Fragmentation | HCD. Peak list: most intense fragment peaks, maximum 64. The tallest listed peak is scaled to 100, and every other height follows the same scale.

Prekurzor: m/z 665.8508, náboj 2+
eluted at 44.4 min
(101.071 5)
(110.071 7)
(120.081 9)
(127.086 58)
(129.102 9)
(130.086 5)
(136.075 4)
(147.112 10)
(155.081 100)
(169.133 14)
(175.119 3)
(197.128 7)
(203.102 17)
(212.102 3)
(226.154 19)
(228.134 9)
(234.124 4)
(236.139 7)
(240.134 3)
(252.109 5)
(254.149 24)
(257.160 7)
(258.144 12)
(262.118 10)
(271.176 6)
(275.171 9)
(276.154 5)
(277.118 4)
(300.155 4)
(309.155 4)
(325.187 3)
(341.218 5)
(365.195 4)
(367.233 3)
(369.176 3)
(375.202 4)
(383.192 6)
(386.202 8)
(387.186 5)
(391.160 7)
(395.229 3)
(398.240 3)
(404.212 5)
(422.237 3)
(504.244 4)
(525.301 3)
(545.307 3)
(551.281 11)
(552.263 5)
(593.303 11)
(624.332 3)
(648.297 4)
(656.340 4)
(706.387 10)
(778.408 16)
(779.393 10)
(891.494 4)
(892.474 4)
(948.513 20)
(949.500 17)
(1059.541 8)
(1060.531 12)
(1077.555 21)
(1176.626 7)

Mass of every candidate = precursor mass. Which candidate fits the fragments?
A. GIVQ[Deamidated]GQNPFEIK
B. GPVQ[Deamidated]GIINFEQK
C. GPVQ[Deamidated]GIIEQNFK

GPVQ[Deamidated]GIINFEQK (B). How many b and y ions does each candidate match? 1 for A, 12 for B and 9 for C.

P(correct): 98%
Marked peaks:
  147.112 y1
  275.171 y2
  404.212 y3
  551.281 y4
  778.408 y6
  891.494 y7
  948.513 y8
  1077.555 y9
  1176.626 y10
  155.081 b2
  254.149 b3
  383.192 b4
  129.102 y1-H2O
  130.086 y1-NH3
  257.160 y2-H2O
  258.144 y2-NH3
  386.202 y3-H2O
  387.186 y3-NH3
  648.297 y5-NH3
  1059.541 y9-H2O
  1060.531 y9-NH3
  236.139 b3-H2O
  127.086 a2
  226.154 a3
  169.133 internal PV-CO
  197.128 internal PV
  228.134 internal IN
  234.124 internal NF-CO
  262.118 internal NF
  277.118 internal FE
  300.155 internal Q[Deamidated]GI
  341.218 internal IIN
  375.202 internal INF
  391.160 internal NFE
  398.240 internal GIIN
  504.244 internal INFE
  101.071 imm Q
  120.081 imm F